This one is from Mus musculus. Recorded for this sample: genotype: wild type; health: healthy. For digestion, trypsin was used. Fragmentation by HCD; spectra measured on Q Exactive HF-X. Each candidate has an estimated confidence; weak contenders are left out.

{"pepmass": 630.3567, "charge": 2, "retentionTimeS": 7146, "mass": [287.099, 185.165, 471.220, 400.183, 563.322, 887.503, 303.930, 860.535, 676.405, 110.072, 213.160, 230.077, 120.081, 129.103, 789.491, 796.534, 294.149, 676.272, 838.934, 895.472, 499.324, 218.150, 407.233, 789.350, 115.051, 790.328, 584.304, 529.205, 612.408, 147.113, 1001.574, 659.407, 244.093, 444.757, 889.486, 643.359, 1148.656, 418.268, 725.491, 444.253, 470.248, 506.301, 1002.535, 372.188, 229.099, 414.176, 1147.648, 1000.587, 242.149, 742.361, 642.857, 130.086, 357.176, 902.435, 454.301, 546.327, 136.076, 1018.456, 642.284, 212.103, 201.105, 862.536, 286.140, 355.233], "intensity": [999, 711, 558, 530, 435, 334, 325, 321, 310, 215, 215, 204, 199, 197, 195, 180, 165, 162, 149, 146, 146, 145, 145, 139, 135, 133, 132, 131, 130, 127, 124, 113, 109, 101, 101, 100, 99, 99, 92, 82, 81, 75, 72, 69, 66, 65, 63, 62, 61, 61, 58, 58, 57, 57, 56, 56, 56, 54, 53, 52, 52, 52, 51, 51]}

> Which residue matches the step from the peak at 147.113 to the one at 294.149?
The gap is 147.036, which matches methionine (M) with oxidation, residue mass 147.035.

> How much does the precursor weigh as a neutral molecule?
1258.699 Da, found by subtracting 1.00728 from the m/z and multiplying the difference by 2.

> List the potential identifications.
[Carbamyl]-ADGLAILGVLM[Oxidation]K [probable]

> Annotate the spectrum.
b1 115.051
y1-H2O 129.103
y1-NH3 130.086
y1 147.113
int. VL-CO 185.165
int. VL 213.160
b2 230.077
int. GLA 242.149
int. DGL 286.140
b3 287.099
y2 294.149
int. GLAI 355.233
int. DGLA 357.176
a4 372.188
b4 400.183
y3 407.233
b5 471.220
y5-CH4SO 499.324
y4 506.301
y5 563.322
b6 584.304
y6-CH4SO 612.408
y6 676.405
y7-CH4SO 725.491
y7 789.491
y8-CH4SO 796.534
y8 860.535

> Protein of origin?
Carbonic anhydrase 1 (Ca1, P13634), residues 139 to 150; number of other genes with the same peptide: 1.

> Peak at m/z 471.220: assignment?
Identity of m/z 471.220: b5 - the first 5 residues (ADGLA), charge 1+.